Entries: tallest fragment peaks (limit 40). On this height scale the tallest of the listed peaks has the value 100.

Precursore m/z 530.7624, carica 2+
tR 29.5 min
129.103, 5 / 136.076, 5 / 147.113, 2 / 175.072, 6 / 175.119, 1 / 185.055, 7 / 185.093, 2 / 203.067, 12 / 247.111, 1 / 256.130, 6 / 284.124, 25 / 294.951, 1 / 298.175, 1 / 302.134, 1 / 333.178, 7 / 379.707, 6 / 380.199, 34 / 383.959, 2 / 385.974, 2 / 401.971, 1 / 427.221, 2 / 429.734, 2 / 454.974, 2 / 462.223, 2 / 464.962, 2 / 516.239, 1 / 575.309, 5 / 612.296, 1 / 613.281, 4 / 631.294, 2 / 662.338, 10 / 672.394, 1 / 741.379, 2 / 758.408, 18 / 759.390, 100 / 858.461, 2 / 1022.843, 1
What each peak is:
147.113  y1
333.178  y3
462.223  y4
575.309  y5
662.338  y6
759.390  y7
380.199  y7(2+)
858.461  y8
429.734  y8(2+)
203.067  b2
302.134  b3
129.103  y1-18
741.379  y7-18
185.055  b2-18
284.124  b3-18
175.072  a2
185.093  internal-PS
298.175  internal-PSL
427.221  internal-PSLQ[+0.9840]
613.281  internal-PSLQ[+0.9840]GE
Assignment: DSVPSLQ[+0.9840]GEK (confidence 0.99)
Chemical formula: C44H73N11O19 | Theoretical neutral mass: 1059.5084 Da | Cleavages seen: 7 of 9 | Protein: Protein max (MAX, P61244) | Organism: Homo sapiens | Precursor neutral mass: 1059.510 Da

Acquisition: Taxon: Homo sapiens. Proteins were subjected to digestion with trypsin. Fragmentation was carried out by HCD.